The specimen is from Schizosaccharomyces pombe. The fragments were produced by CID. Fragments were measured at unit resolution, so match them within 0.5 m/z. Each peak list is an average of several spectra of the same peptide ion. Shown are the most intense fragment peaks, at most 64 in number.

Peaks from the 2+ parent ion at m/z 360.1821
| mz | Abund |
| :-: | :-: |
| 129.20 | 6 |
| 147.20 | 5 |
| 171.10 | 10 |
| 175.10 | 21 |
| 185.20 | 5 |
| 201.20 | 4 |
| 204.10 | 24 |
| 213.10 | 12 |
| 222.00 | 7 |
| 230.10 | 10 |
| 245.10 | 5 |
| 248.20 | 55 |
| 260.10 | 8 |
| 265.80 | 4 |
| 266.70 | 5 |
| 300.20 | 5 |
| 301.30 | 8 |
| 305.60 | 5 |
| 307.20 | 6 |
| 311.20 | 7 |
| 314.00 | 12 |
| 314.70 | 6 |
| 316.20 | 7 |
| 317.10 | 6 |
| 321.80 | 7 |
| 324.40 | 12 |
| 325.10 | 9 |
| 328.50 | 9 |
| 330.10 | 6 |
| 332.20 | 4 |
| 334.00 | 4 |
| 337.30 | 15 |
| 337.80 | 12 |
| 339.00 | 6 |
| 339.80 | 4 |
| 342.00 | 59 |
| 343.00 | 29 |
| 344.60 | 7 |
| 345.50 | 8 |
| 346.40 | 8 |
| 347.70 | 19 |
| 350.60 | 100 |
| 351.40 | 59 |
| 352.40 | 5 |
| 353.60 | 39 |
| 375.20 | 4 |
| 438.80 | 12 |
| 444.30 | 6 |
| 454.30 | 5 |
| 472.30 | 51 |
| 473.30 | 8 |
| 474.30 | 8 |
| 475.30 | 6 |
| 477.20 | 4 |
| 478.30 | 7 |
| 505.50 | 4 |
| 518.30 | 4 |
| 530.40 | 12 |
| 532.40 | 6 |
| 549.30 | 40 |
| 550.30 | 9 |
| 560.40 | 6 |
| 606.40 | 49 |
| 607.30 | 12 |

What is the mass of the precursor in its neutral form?
718.350 Da, which is the difference m/z − 1.00728 multiplied by 2.

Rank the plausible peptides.
1. LGADDTK [very likely, 95%]

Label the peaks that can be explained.
| m/z | ion |
|---|---|
| 147.20 | y1 |
| 171.10 | b2 |
| 230.10 | y2-H2O |
| 248.20 | y2 |
| 454.30 | b5-H2O |
| 472.30 | b5 |
| 473.30 | b5 iso1 |
| 478.30 | y4 |
| 549.30 | y5 |
| 550.30 | y5 iso1 |
| 606.40 | y6 |
| 607.30 | y6 iso1 |

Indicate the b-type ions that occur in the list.
b2 and b5.

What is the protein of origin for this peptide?
Chromodomain helicase hrp1 (hrp1, Q9US25), residues 1065 to 1071.

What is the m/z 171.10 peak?
The signal at m/z 171.10 is annotated b2: the first 2 residues (LG), charge 1+.

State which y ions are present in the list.
y1, y2, y4, y5 and y6.